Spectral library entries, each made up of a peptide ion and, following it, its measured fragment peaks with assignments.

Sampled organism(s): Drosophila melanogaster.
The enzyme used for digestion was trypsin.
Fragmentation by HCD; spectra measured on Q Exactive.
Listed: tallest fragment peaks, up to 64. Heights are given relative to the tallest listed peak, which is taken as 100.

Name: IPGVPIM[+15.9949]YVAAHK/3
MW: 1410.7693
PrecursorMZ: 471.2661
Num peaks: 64
102.0552 14
110.0715 91 imm H
120.0809 94
127.0870 12
129.1022 76 y1-H2O+
130.0656 14
130.0863 40 y1-NH3+
136.0757 93 imm Y
141.1015 12
143.0816 24
143.1179 12
147.1127 69 y1+
155.0814 59
157.1335 86
159.0918 22
159.1126 100
169.0973 12
169.1338 11
171.1130 12
173.1283 20
175.1190 56
183.1490 43 a2+
185.1281 17
185.1649 14
187.1077 70
187.1438 18
197.1281 14
199.1804 82
201.1234 28
211.1440 34 b2+
226.1551 19
227.1757 31
234.1444 26
254.1491 33 internal PGV
266.1616 14 y2-H2O+
283.1435 11
284.1710 24 y2+
306.1660 14
321.1747 19
351.2043 15 internal PGVP
355.2093 11 y3+
358.1799 15 internal PIM[+15.9949]
367.2333 16 b4+
412.2342 13
426.2450 42 y4+
436.7375 16
464.2870 49 b5+
514.2695 11
523.2776 21 y9++
525.3162 22 y5+
535.2485 15
544.2896 24
567.2466 24
577.3707 17 b6+
611.3230 12 internal PGVPIM[+15.9949]
641.3390 57 y12-NH3++
671.4077 15
688.3796 32 y6+
714.3198 99
735.4081 13
754.4285 12
771.4150 13 y7-CH4SO+
827.4029 23
1045.5483 12 y9+
Posterior probability: 99%

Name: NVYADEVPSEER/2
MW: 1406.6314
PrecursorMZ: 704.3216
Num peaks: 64
101.0711 3
102.0555 5 imm E
110.0716 31
120.0808 4
126.0552 5
127.0867 7
128.0708 4
129.1024 10
136.0757 37 imm Y
138.0549 9
141.1022 11
143.0813 7
147.1125 6
168.0653 3
169.0969 14
173.1284 13
175.1188 21 y1+
186.1236 100 a2+
199.1802 4
201.1227 3
204.0866 3
207.1123 7 internal YA-CO
213.0861 10
214.1184 40 b2+
227.1745 5
235.1080 6 internal YA
237.1332 3
239.1131 3
241.0817 3
244.1649 7
245.0758 5 internal DE
253.1182 4
272.1713 5
304.1617 14 y2+
310.1772 6
316.1132 3 internal ADE
340.2601 3
342.1285 4
344.1462 3 internal DEV
350.1338 7 internal YAD
370.1243 12
377.1820 19 b3+
460.7383 11
469.7435 9
479.1781 5 internal YADE
480.7224 3
578.2531 3
599.2787 3 y5-H2O+
600.2649 10 y5-NH3+
606.2476 5
617.2885 58 y5+
629.3356 3
649.4268 11
694.8328 5
695.3276 7
700.3737 12
716.3566 22 y6+
801.4216 22
827.3837 4 y7-H2O+
845.3987 23 y7+
938.4827 11
960.4265 26 y8+
1031.4639 39 y9+
1194.5270 49 y10+
Posterior probability: 99%

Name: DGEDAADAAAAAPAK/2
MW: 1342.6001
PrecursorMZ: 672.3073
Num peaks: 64
102.0554 33 imm E
110.0717 11
115.0868 13 internal AA-CO
129.1024 36 y1-H2O+
130.0500 8
130.0865 21 y1-NH3+
143.0815 20 internal AA
145.0605 9 a2+
147.1128 42 y1+
159.0760 9 internal GE-CO
159.0912 10
169.0971 11 internal AP
173.0560 27 b2+
175.1191 10
187.0713 32 internal GE
187.1075 7
199.0722 8
199.1066 6
201.1228 10 y2-NH3+
214.1183 6 internal AAA
215.1382 6
216.1341 12
218.1501 10 y2+
234.1448 35
244.1385 6
245.0761 10 internal ED
258.1078 15 internal DAA
284.0883 12 b3-H2O+
285.1565 8 internal AAAA
297.1907 6 y3-H2O+
298.1044 6
302.0984 32 b3+
315.2025 100 y3+
328.1128 8
329.1460 12 internal AADA
347.2283 9
355.1612 6
358.1615 9
373.1339 9 internal GEDA
386.2397 33 y4+
399.1119 8 b4-H2O+
400.1824 15
417.1252 18 b4+
443.1396 12
444.2440 8
457.2784 14 y5+
471.2193 18
488.1622 7 b5+
528.3124 15 y6+
542.2550 9
599.3569 16 y7+
670.3907 19 y8+
785.4150 35 y9+
845.3894 8
856.4522 29 y10+
887.4824 25
927.4887 14 y11+
932.4200 11
993.4678 12
994.4716 29
995.4719 47
1042.5122 14 y12+
1108.5576 9
1195.5900 7
Posterior probability: 99%

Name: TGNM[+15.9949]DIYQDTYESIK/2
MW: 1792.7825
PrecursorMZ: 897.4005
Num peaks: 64
110.0717 22
120.0814 22
125.0713 19
129.1023 26 y1-H2O+
130.0862 17 y1-NH3+
136.0756 18 imm Y
138.0548 15
143.0813 37
147.1127 37 y1+
153.0661 11
159.0917 15
175.1189 9
201.1237 8
211.1188 64
229.1299 44
249.1231 11
253.1178 50
256.0926 20 b3-NH3+
260.1967 33 y2+
263.0704 9
273.1194 19 b3+
274.1025 18
321.1543 22
339.1658 100
346.1384 13
347.2286 17 y3+
353.1926 16
361.2442 31
364.1498 9
371.1190 58
371.2018 26
377.1138 12 internal NM[+15.9949]D
389.1300 52
454.1570 9
461.2369 9
481.2426 18
499.2508 12
508.2014 10 internal YQDT
508.3152 31
518.1619 10 b5-NH3+
521.2324 9
535.1782 13 b5+
536.1960 32
601.2232 19
602.2339 9
619.2363 41
633.3224 12
637.2455 33
639.3325 10 y5+
660.2582 8
679.2719 43
740.3788 9 y6+
759.3233 24
855.4034 17 y7+
878.4263 17
879.4274 20
983.4685 16 y8+
1037.4506 16
1075.3966 43
1146.5273 49 y9+
1152.5632 9
1259.5988 9 y10+
1294.6079 38
1374.6359 10 y11+
Posterior probability: 99%

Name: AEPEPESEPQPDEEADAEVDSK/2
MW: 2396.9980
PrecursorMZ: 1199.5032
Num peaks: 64
126.0552 17
129.1021 8 y1-H2O+
138.0549 53
168.0656 30
175.1077 13
182.0810 12
185.0918 19
186.0765 14
199.1078 34
201.0869 14 b2+
203.1024 40
204.0867 51
207.1129 34
226.1193 14
227.1024 100
234.1450 34 y2+
235.1076 37
283.1283 38
296.1234 10 internal PES-H2O
298.1394 9 b3+
314.1337 23 internal PES
318.1451 16
322.1395 8
336.1540 23
348.1552 19
349.1721 20 y3+
366.1351 8
384.1770 21
401.1813 11
415.1809 8 internal DAEV
419.1923 50
425.1622 29
437.2059 14
443.1775 51 internal EPES
448.2390 11 y4+
453.2005 24 internal EPEP
540.2302 11 internal PEPES
582.2581 25
598.2097 9
600.2672 21
612.1960 15
618.2753 14
643.2551 10
648.3228 22 y6+
651.2557 19
657.2284 10
668.2819 12
669.2753 29 internal PEPESE
763.3436 11 y7+
765.3309 11 y14++
834.3781 13 y8+
869.3479 12 b8+
882.3451 9
894.3708 9
986.4189 40 y18++
1071.3893 9
1092.4747 9 y10+
1099.4694 13 y20++
1123.4253 12
1124.4309 16
1304.5503 55 y12+
1504.6288 10
1505.6204 10
1529.6635 61 y14+
Posterior probability: 99%

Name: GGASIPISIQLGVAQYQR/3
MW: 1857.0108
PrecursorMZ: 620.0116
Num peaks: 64
101.0713 17 imm Q
110.0716 6
115.0505 11 b2+
120.0810 14
129.1024 15
136.0757 21 imm Y
141.0660 18
141.1022 6
155.1178 8
159.0919 11
171.1125 6 internal LG
173.1283 24 internal SI-CO
175.1190 24 y1+
183.0780 7
183.1134 12 internal SI-H2O
183.1492 60 internal IP-CO
186.0872 20 b3+
198.0872 6
200.1029 8 internal AQ
201.1233 16 internal SI
211.1440 31 internal IP
228.0982 7
242.1500 10 internal IQ
245.1238 6 a4+
252.1342 9
254.1492 18
255.1086 67 b4-H2O+
273.1190 29 b4+
280.1653 27 internal SIP-H2O
286.1508 6 y2-NH3+
297.1558 22
298.1768 39 internal SIP
299.1754 7
303.1769 8 y2+
323.1707 17
329.1813 11 internal SIQ
340.1979 26
341.1781 10
351.1655 7
358.2082 21 a5+
365.2538 7
368.1927 29 b5-H2O+
383.2663 8
386.2035 13 b5+
393.2502 16
411.2603 11 internal SIPI
428.2854 5
449.2133 6 y3-NH3+
466.2411 26 y3+
539.3190 23 internal PISIQ
577.2766 6 y4-NH3+
594.2997 31 y4+
613.3320 7
648.3077 6 y5-NH3+
652.4030 9 internal PISIQL
665.3363 76 y5+
764.4046 24 y6+
804.3972 6 y7-NH3+
821.4263 100 y7+
934.5112 51 y8+
1045.5431 9 y9-NH3+
1062.5685 39 y9+
1175.6527 10 y10+
1262.6864 41 y11+
Posterior probability: 99%